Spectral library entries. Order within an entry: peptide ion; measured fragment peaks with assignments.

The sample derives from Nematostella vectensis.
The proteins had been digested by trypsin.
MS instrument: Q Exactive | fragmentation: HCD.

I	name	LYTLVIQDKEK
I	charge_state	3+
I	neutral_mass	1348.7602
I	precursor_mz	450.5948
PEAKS
1) 101.071[0.13] "immonium Q"
2) 102.056[0.06] "immonium E"
3) 104.053[0.09]
4) 110.072[0.08]
5) 120.081[1.00]
6) 129.102[0.23] "y1-18"
7) 130.086[0.08] "y1-17"
8) 133.043[0.04]
9) 136.076[0.79] "immonium Y"
10) 143.118[0.04]
11) 145.097[0.08]
12) 147.113[0.15] "y1"
13) 173.092[0.12]
14) 175.119[0.09]
15) 185.165[0.16]
16) 187.144[0.53]
17) 192.102[0.04]
18) 197.128[0.06]
19) 213.160[0.10]
20) 215.139[0.39]
21) 237.122[0.05]
22) 242.150[0.03]
23) 243.133[0.04]
24) 247.108[0.06]
25) 249.160[0.42] "a2"
26) 258.145[0.04] "y2-18"
27) 265.118[0.05]
28) 267.149[0.38]
29) 277.155[0.08] "b2"
30) 294.148[0.07]
31) 295.143[0.05]
32) 302.134[0.06]
33) 314.207[0.08] "int. TLV"
34) 360.192[0.09] "b3-18"
35) 378.203[0.03] "b3"
36) 380.714[0.05] "y6^2"
37) 404.252[0.08] "y3"
38) 407.233[0.05]
39) 414.275[0.05]
40) 430.248[0.08] "y7^2"
41) 478.271[0.12]
42) 484.324[0.10]
43) 486.790[0.07] "y8^2"
44) 519.277[0.09] "y4"
45) 524.317[0.04]
46) 525.303[0.10]
47) 537.314[0.11] "y9^2"
48) 542.326[0.08]
49) 550.297[0.03]
50) 588.316[0.05]
51) 589.302[0.13]
52) 606.326[0.14]
53) 609.839[0.06] "y10-18^2"
54) 629.321[0.05] "y5-18"
55) 630.325[0.06]
56) 630.343[0.06]
57) 647.338[0.14] "y5"
58) 689.401[0.06]
59) 726.456[0.05]
60) 753.394[0.07]
61) 760.420[0.28] "y6"
62) 767.349[0.07]
63) 859.485[0.25] "y7"
64) 972.570[0.06] "y8"
Estimated probability: 99%

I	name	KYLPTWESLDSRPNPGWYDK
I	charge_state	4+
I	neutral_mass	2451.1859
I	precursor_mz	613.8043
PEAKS
1) 170.060[0.09]
2) 171.113[0.07] "int. PT-28"
3) 173.129[0.21] "int. SL-28"
4) 175.119[0.07]
5) 187.087[0.13]
6) 187.144[0.08]
7) 197.165[0.13]
8) 199.108[0.08] "int. PT"
9) 201.123[0.11] "int. SL"
10) 215.139[0.07]
11) 262.140[0.30] "y2"
12) 288.134[0.06] "int. TW"
13) 299.103[0.05]
14) 316.126[0.06] "int. WE"
15) 334.139[0.12]
16) 367.177[0.07] "int. PTW-18"
17) 377.253[0.06] "a3"
18) 385.184[0.09] "int. PTW"
19) 387.239[0.15] "b3-18"
20) 405.250[0.39] "b3"
21) 425.202[0.28] "y3"
22) 514.229[0.13] "int. PTWE"
23) 516.290[0.06]
24) 520.268[0.07]
25) 570.261[0.07]
26) 573.311[0.51]
27) 585.340[0.28] "b5-18"
28) 601.265[0.06] "int. PTWES"
29) 602.386[0.07]
30) 603.350[0.37] "b5"
31) 609.303[0.06] "precursor-18^4"
32) 610.296[0.67] "y10^2"
33) 619.251[0.06] "int. PGWYD"
34) 658.805[0.06] "y11-18^2"
35) 659.308[0.06] "y11-18^2+i"
36) 667.809[0.67] "y11^2"
37) 672.379[0.42]
38) 709.340[0.06]
39) 724.349[0.30] "y12^2"
40) 758.865[0.08] "y13-18^2"
41) 765.354[0.23] "y6"
42) 767.867[1.00] "y13^2"
43) 770.391[0.07]
44) 771.411[0.12] "b6-18"
45) 785.463[0.12]
46) 789.427[0.35] "b6"
47) 795.391[0.07]
48) 814.381[0.06]
49) 823.383[0.22] "y14-18^2"
50) 832.388[0.32] "y14^2"
51) 857.420[0.11]
52) 886.509[0.10]
53) 899.414[0.07]
54) 918.468[0.09] "b7"
55) 924.454[0.06]
56) 925.439[0.12] "y15^2"
57) 958.455[0.06]
58) 976.456[0.17] "y8"
59) 987.489[0.08] "b8-18"
60) 1005.501[0.06] "b8"
61) 1039.527[0.07]
62) 1057.537[0.10]
63) 1073.482[0.08]
64) 1110.527[0.10]
Estimated probability: 99%

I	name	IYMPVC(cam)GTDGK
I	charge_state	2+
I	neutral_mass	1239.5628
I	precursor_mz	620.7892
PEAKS
1) 86.097[0.91] "immonium L/I"
2) 92.599[0.03]
3) 102.055[0.08]
4) 104.053[0.20] "immonium M"
5) 110.072[0.12]
6) 120.081[0.13]
7) 129.102[0.50] "y1-18"
8) 130.087[0.07] "y1-17"
9) 131.118[0.04]
10) 133.043[0.08] "immonium C(cam)"
11) 136.076[0.70] "immonium Y"
12) 147.076[0.04]
13) 147.113[0.13] "y1"
14) 155.081[0.07]
15) 157.097[0.06]
16) 169.134[0.11] "int. PV-28"
17) 175.119[0.03]
18) 197.129[0.08] "int. PV"
19) 199.108[0.05]
20) 201.105[0.04] "int. MP-28"
21) 204.134[0.14] "y2"
22) 214.155[0.04]
23) 215.138[0.05]
24) 219.112[0.05]
25) 227.103[0.04]
26) 229.100[0.04] "int. MP"
27) 249.160[1.00] "a2"
28) 267.116[0.05]
29) 268.165[0.07]
30) 275.207[0.04]
31) 276.133[0.04]
32) 277.155[0.99] "b2"
33) 279.097[0.10]
34) 286.176[0.03]
35) 356.145[0.04]
36) 357.159[0.05] "int. PVC(cam)"
37) 416.226[0.06]
38) 417.194[0.24] "y8^2"
39) 434.133[0.07] "int. C(cam)GTD"
40) 458.261[0.07]
41) 458.764[0.12]
42) 473.167[0.03]
43) 477.229[0.08] "y5"
44) 482.713[0.11] "y9^2"
45) 503.271[0.09]
46) 630.251[0.09] "int. PVC(cam)GTD"
47) 637.261[0.23] "y6"
48) 645.336[0.05]
49) 736.325[0.09] "y7"
50) 744.406[0.12]
51) 761.291[0.04]
52) 771.415[0.06]
53) 771.895[0.04]
54) 815.361[0.06]
55) 833.381[0.79] "y8"
56) 843.484[0.09]
57) 844.480[0.09]
58) 851.412[0.05]
59) 886.486[0.06]
60) 915.512[0.13]
61) 916.516[0.15]
62) 957.518[0.04]
63) 964.422[0.25] "y9"
64) 1127.478[0.04] "y10"
Estimated probability: 99%

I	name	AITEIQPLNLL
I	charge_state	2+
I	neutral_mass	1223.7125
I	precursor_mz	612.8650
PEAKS
1) 86.097[1.00] "immonium L/I"
2) 87.056[0.04] "immonium N"
3) 97.936[0.04]
4) 101.071[0.06] "immonium Q"
5) 102.055[0.05] "immonium E"
6) 104.053[0.04]
7) 110.072[0.06]
8) 115.087[0.03]
9) 120.081[0.23]
10) 129.103[0.09]
11) 132.102[0.09] "y1"
12) 136.076[0.13]
13) 143.118[0.03]
14) 147.113[0.02]
15) 157.134[0.27] "a2"
16) 159.091[0.03]
17) 171.113[0.03]
18) 173.128[0.03]
19) 175.119[0.03]
20) 183.113[0.03]
21) 183.150[0.06] "int. PL-28"
22) 185.129[0.18] "b2"
23) 197.128[0.03] "int. IT-18"
24) 200.139[0.11] "int. LN-28"
25) 201.123[0.05]
26) 203.102[0.03] "int. TE-28"
27) 207.076[0.03]
28) 211.144[0.05] "int. PL"
29) 213.086[0.04] "int. TE-18"
30) 213.158[0.03]
31) 215.139[0.04] "int. IT"
32) 228.134[0.16] "int. LN"
33) 231.098[0.13] "int. TE"
34) 242.150[0.07] "int. IQ"
35) 243.134[0.03] "int. EI"
36) 245.186[0.11] "y2"
37) 268.165[0.06] "b3-18"
38) 283.140[0.05]
39) 286.175[0.04] "b3"
40) 294.144[0.02]
41) 313.188[0.03]
42) 325.187[0.22] "int. PLN"
43) 339.202[0.03] "int. IQP"
44) 344.182[0.09] "int. ITE"
45) 396.226[0.02]
46) 397.207[0.12] "b4-18"
47) 410.278[0.04]
48) 415.218[0.12] "b4"
49) 436.219[0.04]
50) 438.271[0.10] "int. PLNL"
51) 439.268[0.03]
52) 472.237[0.04] "int. TEIQ"
53) 500.300[0.03]
54) 510.293[0.04] "b5-18"
55) 528.304[0.07] "b5"
56) 543.279[0.02]
57) 549.298[0.04]
58) 552.341[0.06] "y5-17"
59) 569.369[0.11] "y5"
60) 638.347[0.03] "b6-18"
61) 656.358[0.05] "b6"
62) 679.410[0.04]
63) 753.411[0.03] "b7"
64) 909.500[0.03]
Estimated probability: 99%